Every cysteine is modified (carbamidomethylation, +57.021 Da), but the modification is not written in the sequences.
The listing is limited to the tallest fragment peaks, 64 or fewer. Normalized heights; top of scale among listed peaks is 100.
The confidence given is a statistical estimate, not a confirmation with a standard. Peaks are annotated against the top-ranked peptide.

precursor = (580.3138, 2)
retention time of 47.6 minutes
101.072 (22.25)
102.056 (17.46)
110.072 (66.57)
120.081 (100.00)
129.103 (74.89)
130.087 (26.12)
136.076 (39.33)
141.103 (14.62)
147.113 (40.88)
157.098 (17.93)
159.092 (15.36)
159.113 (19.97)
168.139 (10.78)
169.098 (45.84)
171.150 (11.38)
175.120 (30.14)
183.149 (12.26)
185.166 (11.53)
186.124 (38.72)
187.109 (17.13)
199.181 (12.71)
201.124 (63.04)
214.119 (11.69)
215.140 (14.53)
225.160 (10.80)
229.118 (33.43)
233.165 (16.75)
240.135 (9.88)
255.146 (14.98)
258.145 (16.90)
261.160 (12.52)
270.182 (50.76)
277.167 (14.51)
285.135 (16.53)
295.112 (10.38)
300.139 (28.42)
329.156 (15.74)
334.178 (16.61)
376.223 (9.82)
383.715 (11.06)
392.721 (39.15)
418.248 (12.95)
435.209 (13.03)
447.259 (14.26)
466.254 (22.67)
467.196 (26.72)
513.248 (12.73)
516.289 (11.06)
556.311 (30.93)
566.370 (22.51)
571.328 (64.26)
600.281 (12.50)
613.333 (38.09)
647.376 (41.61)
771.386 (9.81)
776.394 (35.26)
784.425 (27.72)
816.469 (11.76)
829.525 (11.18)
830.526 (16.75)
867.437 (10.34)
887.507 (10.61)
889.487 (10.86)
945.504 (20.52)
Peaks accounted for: immonium Q = 101.072, immonium H = 110.072, immonium F = 120.081, y1-H2O+ = 129.103, y1-NH3+ = 130.087, y1+ = 147.113, a2+ = 201.124, b2+ = 229.118, y2-NH3+ = 258.145, y3+ = 376.223, y7-H2O++ = 383.715, y7++ = 392.721, y4+ = 447.259, y8++ = 466.254, b4+ = 513.248, b5+ = 600.281, y6+ = 647.376, y7+ = 784.425, b8-H2O+ = 867.437
Candidate peptides:
1. DLFHSIATQK (confidence 0.99)
PTMs: none; Monoisotopic mass: 1158.6033 Da; Precursor mass error: +8.4 ppm; Intensity explained: 42%; Bonds covered: 7 of 9; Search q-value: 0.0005; Measured neutral mass: 1158.613 Da; Order not fixed by the main ion series: D1-L2, T8-Q9

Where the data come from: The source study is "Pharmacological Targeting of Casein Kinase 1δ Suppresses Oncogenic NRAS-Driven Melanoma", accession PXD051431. This sample is of Homo sapiens origin. Sample details: strain: SK-MEL-103; material: cells; treatment: bait: FLAG-S-NRAS Q61R; extract: tandem affinity purification (anti-FLAG then S-protein). Digestion: trypsin. MS instrument: Q Exactive | fragmentation: HCD.